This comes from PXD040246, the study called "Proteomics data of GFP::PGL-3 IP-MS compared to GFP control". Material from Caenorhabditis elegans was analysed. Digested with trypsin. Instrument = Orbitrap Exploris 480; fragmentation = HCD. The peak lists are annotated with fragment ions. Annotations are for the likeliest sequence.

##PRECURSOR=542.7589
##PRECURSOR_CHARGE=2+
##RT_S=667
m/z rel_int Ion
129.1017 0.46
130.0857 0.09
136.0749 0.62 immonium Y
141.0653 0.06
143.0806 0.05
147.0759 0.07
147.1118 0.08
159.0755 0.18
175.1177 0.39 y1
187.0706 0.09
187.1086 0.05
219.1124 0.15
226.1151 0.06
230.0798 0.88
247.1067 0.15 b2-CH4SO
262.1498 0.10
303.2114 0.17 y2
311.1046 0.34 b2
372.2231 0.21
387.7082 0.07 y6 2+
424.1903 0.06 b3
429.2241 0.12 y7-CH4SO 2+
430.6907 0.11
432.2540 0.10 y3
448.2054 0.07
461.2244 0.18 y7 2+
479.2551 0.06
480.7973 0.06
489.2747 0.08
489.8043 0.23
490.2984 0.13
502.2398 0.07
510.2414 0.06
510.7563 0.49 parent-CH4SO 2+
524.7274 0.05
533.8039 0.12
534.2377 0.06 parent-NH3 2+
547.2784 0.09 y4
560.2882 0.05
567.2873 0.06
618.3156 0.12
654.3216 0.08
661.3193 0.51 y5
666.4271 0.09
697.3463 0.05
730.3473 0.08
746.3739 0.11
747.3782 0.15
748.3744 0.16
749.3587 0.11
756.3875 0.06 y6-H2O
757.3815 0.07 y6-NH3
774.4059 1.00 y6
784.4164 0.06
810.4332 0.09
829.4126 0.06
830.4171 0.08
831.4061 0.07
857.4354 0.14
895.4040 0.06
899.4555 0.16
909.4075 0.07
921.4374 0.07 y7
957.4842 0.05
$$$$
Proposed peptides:
#1 YM(+15.99)INDEKR [firm]
Modified residues: oxidation on M2
Formula: C45H73N13O16S
Calculated monoisotopic mass: 1083.5019 Da
Matched intensity: 45%
Source protein: Cullin-associated NEDD8-dissociated protein 1 (cand-1, G5ED41)
Organism: Caenorhabditis elegans
Precursor neutral mass: 1083.503 Da
Order not fixed by the main ion series: none